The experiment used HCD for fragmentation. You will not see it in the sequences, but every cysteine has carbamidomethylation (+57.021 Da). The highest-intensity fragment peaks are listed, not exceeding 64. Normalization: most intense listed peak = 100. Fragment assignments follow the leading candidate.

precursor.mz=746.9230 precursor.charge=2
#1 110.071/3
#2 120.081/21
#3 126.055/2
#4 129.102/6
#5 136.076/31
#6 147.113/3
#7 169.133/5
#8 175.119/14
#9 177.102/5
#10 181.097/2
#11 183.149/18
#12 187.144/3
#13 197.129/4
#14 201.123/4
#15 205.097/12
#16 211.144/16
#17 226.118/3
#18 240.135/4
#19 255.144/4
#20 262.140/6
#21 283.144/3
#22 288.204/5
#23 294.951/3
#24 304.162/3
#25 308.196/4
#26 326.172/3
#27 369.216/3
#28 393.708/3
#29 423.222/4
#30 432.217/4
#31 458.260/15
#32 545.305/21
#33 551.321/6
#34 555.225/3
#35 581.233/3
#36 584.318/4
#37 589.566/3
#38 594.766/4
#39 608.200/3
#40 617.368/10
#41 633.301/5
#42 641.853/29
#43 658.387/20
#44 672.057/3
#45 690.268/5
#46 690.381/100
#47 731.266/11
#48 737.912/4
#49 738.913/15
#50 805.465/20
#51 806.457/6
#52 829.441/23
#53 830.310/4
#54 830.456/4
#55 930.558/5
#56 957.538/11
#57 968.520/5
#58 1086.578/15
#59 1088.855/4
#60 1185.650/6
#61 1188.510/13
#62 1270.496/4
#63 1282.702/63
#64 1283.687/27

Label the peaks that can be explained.
y1 +R at 175.119, y2 +L at 288.204, y5 +LSE at 617.368, y7 +PD at 829.441, y8 +K at 957.538, y9 +E at 1086.578, y10 +V at 1185.650, y11 +P at 1282.702, y11++ at 641.853, y12++ +P at 690.381, b2 +LP at 211.144, b3 +P at 308.196, y10-H2O++ at 584.318, a2 at 183.149, precursor-H2O++ at 737.912, PV-CO internal at 169.133, PV internal at 197.129, LS internal at 201.123, PVE internal at 326.172, PPVE internal at 423.222, PPVEK internal at 551.321

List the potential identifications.
LPPVEKPDLSELR
Conf.: high
Next best: none found

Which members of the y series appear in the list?
y1, y2, y5, y7, y8, y9, y10, y11 and y12.

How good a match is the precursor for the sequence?
Theoretical m/z = 746.9221, thus error = +1.2 ppm.